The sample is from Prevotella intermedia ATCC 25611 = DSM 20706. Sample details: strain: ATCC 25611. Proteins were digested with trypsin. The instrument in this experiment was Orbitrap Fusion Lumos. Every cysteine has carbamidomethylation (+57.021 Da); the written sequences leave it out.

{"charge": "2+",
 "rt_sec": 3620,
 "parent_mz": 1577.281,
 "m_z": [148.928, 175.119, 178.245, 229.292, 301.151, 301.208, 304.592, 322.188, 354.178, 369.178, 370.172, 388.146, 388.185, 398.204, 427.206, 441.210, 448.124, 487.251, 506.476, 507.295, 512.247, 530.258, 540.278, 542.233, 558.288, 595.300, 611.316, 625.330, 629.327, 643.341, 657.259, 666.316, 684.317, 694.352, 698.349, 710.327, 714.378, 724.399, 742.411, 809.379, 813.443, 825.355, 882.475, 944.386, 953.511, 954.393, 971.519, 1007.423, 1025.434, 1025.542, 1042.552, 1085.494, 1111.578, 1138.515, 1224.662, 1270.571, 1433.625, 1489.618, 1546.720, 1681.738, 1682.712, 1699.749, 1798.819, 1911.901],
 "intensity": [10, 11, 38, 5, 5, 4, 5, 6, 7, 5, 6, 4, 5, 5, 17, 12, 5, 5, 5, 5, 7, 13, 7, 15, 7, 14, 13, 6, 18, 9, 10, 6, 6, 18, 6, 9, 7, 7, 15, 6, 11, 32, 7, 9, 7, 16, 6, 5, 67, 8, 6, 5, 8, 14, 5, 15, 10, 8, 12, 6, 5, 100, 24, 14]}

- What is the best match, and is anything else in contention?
  VSGTAAAAIASAASILVPIQMASQTWDDHDR
Reliability: 0.99

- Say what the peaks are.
  y1 = 175.12; int(GTAA) = 301.15; int(ASQT) = 388.19; b5-H2O = 398.20; y3 = 427.21; b6 = 487.25; b7-H2O = 540.28; y4 = 542.23; b7 = 558.29; b8-H2O = 611.32; b8 = 629.33; y5 = 657.26; b9-H2O = 724.40; b9 = 742.41; b10 = 813.44; b11-H2O = 882.48; y7 = 944.39; b12-H2O = 953.51; b12 = 971.52; b13 = 1042.55; b14-H2O = 1111.58; b15-H2O = 1224.66; y12 = 1489.62; y14-H2O = 1681.74; y14-NH3 = 1682.71; y14 = 1699.75; y15 = 1798.82; y16 = 1911.90